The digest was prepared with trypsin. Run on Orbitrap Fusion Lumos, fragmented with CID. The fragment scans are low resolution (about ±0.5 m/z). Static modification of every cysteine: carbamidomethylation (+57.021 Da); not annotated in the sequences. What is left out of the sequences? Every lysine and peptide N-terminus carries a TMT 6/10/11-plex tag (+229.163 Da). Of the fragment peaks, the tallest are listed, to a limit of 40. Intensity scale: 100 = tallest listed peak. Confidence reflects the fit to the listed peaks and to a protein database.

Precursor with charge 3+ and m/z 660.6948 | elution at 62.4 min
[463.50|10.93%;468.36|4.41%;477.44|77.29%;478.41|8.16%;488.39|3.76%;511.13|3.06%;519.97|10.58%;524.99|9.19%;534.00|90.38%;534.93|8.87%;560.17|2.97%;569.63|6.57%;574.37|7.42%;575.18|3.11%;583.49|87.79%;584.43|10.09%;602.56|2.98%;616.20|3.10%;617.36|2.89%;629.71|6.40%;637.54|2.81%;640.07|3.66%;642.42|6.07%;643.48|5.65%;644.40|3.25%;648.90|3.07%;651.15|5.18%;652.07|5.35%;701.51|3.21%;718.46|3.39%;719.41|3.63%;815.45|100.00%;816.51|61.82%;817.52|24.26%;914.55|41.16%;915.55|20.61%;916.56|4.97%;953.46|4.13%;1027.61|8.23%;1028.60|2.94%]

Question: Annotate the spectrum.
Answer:
b7(2+): 477.44
y4: 488.39
b8-18(2+): 524.99
b8(2+): 534.00
b9(2+): 583.49
b4: 602.56
b5: 701.51
y6: 718.46
y7: 815.45
y8: 914.55
y8+i: 915.55
y9: 1027.61
y9+i: 1028.60

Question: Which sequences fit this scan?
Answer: TVATVDHIVPTENQAR
Est. probability: 0.99

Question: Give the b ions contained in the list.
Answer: b4, b5, b7, b8 and b9.